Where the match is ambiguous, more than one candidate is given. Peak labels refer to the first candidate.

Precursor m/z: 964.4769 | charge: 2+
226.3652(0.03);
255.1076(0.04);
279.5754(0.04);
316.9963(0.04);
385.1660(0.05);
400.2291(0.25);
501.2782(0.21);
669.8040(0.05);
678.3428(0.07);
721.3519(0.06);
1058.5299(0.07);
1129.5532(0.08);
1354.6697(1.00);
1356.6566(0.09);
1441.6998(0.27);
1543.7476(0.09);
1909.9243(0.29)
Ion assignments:
ion	m/z
y3	400.2291
y4	501.2782
y9	1058.5299
y10	1129.5532
y12	1354.6697
y13	1441.6998
y13 2+	721.3519
b3-H2O	255.1076
Rank 1: QGSITSPQANEQSVTPQR 0.90
Modifications: none
Calculated monoisotopic mass: 1926.9395 Da
Precursor error: -0.1 ppm
Cleavages seen: 6 of 17
Species: Homo sapiens
Observed mass: 1926.939 Da
Residues whose order the peaks leave open: Q1-T5, P7-Q8, N10-V14, P16-R18

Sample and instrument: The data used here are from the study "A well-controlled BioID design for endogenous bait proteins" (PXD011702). The sample was taken from Homo sapiens. Protein digestion was performed with trypsin. Tandem mass spectra were obtained on Q Exactive. Where isotope peaks gave a fragment's charge, it was converted to its singly charged m/z.